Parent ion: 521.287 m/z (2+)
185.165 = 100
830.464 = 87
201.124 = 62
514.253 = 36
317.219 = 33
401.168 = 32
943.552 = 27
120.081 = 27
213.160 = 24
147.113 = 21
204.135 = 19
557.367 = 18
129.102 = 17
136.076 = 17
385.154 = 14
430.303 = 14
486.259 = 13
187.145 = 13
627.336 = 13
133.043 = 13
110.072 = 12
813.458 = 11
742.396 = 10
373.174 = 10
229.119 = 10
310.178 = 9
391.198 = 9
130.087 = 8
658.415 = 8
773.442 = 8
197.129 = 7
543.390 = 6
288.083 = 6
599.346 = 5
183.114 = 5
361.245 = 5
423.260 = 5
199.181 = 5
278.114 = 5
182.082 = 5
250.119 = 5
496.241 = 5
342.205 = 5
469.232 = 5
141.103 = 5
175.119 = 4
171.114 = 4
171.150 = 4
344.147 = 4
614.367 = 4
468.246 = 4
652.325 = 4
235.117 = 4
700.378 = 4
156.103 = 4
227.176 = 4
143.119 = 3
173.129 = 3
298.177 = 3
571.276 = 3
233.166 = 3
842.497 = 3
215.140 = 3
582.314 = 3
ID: DINYILYK - low; alternatively DIIYLNYK - low
Precursor neutral mass: 1040.559 Da
Interpreted peaks for the leading candidate:
y1-H2O: 129.102
y1-NH3: 130.087
Imm-Y: 136.076
y1: 147.113
a2: 201.124
b2: 229.119
y2: 310.178
y3: 423.260
y6: 813.458
Another precursor seems to contribute: VLGDDIIIGK/2 at m/z 521.81, with y2 204.135, b2 213.160, y3 317.219, y4 430.303, y5 543.390, y6 658.415, y7 773.442, y8 830.464, y9 943.552

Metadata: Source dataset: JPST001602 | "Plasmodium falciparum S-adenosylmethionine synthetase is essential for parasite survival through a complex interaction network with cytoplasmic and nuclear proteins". Conditions of this sample: organism: Plasmodium falciparum; strain: NF54; extract: streptavidin pull-down of biotinylated proteins; method: nanoLC-MS/MS Orbitrap Exploris 480 DDA positive mode. Peptides were produced with trypsin as the protease. Fragmentation was carried out by HCD.